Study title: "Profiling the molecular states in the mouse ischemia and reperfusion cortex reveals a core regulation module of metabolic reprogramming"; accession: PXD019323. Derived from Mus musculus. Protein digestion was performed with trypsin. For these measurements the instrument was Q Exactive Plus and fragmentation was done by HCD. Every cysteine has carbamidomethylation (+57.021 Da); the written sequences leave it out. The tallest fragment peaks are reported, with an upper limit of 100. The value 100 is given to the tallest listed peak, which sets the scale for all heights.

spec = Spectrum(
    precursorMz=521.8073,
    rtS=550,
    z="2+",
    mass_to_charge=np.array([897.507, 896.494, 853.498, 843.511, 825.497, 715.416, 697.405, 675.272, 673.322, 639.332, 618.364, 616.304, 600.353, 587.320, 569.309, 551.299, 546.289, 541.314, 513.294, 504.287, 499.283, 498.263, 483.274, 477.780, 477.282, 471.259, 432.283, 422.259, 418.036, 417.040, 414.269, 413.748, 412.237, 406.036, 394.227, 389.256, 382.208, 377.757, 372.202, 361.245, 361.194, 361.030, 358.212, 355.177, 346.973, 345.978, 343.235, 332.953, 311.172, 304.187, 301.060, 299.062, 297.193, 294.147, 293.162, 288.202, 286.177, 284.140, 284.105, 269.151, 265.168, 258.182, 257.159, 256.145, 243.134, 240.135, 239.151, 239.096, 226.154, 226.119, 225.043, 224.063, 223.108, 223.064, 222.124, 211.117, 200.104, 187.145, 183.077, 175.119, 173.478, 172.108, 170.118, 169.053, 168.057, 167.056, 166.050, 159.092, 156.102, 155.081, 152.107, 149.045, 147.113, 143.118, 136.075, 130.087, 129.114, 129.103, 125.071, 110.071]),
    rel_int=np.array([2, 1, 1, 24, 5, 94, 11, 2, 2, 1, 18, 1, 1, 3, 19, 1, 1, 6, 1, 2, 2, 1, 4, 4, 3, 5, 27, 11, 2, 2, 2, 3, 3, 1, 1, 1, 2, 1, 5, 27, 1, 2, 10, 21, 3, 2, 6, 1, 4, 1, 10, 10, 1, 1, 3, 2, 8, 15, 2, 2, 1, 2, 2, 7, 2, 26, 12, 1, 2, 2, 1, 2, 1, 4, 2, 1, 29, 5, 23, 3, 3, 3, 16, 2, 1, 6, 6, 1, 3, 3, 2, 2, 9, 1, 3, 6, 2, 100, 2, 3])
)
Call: AQKPWAK[hydroxyisobutyryl]K (0.90)
Elemental formula: C49H79N13O12 | Precursor mass error: +2.8 ppm | Intensity explained: 68% | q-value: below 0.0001 | Observed mass: 1041.600 Da
Interpreted peaks:
147.113 → y1
361.245 → y2
432.283 → y3
618.364 → y4
715.416 → y5
358.212 → y5^2
843.511 → y6
422.259 → y6^2
200.104 → b2
896.494 → b7
129.103 → y1-H2O
130.087 → y1-NH3
343.235 → y2-H2O
414.269 → y3-H2O
600.353 → y4-H2O
413.748 → y6-NH3^2
477.780 → y7-NH3^2
183.077 → b2-NH3
311.172 → b3-NH3
172.108 → a2
513.294 → precursor-NH3^2
226.154 → internal KP
256.145 → internal PW-CO
257.159 → internal QK
258.182 → internal AK[hydroxyisobutyryl]-CO
284.140 → internal PW
286.177 → internal AK[hydroxyisobutyryl]
355.177 → internal PWA
412.237 → internal KPW
483.274 → internal KPWA
569.309 → internal PWAK[hydroxyisobutyryl]
159.092 → imm(W)